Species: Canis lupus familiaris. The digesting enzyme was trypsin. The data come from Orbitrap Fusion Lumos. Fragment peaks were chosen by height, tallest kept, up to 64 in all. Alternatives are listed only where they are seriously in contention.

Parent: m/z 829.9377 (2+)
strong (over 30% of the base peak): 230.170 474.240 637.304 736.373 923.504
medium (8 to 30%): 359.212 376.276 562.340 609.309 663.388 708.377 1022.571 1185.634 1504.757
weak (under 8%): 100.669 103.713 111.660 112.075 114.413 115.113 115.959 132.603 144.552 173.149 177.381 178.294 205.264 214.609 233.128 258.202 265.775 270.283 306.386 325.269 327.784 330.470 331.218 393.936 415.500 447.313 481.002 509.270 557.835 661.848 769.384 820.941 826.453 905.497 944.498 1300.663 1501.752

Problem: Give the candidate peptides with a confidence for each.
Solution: [+229.1629]-EDYVPYTGEK[+229.1629]
Confidence: 99%

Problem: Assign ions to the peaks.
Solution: 923.50 y6, 637.30 b3, 474.24 b2, 230.17 tag ion, 736.37 b4, 376.28 y1, 708.38 a4, 609.31 a3, 562.34 y3, 663.39 y4, 359.21 b1, 1185.63 y8, 1022.57 y7, 826.45 y5, 905.50 y6-H2O, 1300.66 y9, 331.22 a1

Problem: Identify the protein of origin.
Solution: Tropomodulin 2 (TMOD3, A0A8I3S5Z0), residues 84 to 93.